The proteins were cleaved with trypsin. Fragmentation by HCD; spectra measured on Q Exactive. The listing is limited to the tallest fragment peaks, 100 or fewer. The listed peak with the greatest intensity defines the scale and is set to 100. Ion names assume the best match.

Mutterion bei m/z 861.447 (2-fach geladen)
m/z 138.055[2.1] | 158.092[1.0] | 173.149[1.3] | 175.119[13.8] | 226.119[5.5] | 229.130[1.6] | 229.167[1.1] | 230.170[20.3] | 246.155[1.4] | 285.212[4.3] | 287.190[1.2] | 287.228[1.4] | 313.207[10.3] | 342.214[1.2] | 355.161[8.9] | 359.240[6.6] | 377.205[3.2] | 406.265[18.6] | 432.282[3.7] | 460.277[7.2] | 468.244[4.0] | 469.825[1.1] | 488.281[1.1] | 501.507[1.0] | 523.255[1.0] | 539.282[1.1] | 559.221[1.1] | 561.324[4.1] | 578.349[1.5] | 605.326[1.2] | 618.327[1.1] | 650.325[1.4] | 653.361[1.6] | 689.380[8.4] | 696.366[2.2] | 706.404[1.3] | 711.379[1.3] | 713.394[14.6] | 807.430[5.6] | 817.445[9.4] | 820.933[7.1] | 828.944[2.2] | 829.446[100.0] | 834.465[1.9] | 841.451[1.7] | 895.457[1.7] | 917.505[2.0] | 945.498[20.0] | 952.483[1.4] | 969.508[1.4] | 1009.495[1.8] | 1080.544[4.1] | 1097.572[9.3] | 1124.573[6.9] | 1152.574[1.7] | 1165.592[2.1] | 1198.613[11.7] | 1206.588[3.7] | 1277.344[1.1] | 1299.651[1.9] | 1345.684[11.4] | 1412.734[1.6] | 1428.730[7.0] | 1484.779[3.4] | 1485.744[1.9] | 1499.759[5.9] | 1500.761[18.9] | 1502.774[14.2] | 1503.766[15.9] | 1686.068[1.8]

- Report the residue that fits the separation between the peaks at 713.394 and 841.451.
  With a residue mass of 128.059, glutamine (Q) matches the gap of 128.057.

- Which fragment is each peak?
    175.119 y(1)+
  246.155 y(2)+
  359.240 y(3)+
  488.281 y(4)+
  713.394 y(6)+
  841.451 y(7)+
  969.508 y(8)+
  1097.572 y(9)+
  1198.613 y(10)+
  1345.684 y(11)+
  377.205 b(1)+
  1009.495 b(6)+
  158.092 y(1)-NH3+
  229.130 y(2)-NH3+
  342.214 y(3)-NH3+
  696.366 y(6)-NH3+
  952.483 y(8)-NH3+
  1080.544 y(9)-NH3+
  460.277 b(2)-CH4SO+
  561.324 b(3)-CH4SO+
  689.380 b(4)-CH4SO+
  817.445 b(5)-CH4SO+
  945.498 b(6)-CH4SO+
  1299.651 b(9)-CH4SO+
  1412.734 b(10)-CH4SO+
  829.446 prec-CH4SO++
  355.161 int. PQE
  468.244 int. PQEL
  539.282 int. PQELA
  230.170 tag ion

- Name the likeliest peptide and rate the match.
  [+229.1629]-M[+15.9949]FTQQQPQELAR, probability 99%

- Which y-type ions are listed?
  y1, y2, y3, y4, y6, y7, y8, y9, y10 and y11.

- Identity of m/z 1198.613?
  What appears at m/z 1198.613 is y(10)+, namely the last 10 residues (TQQQPQELAR), charge 1+.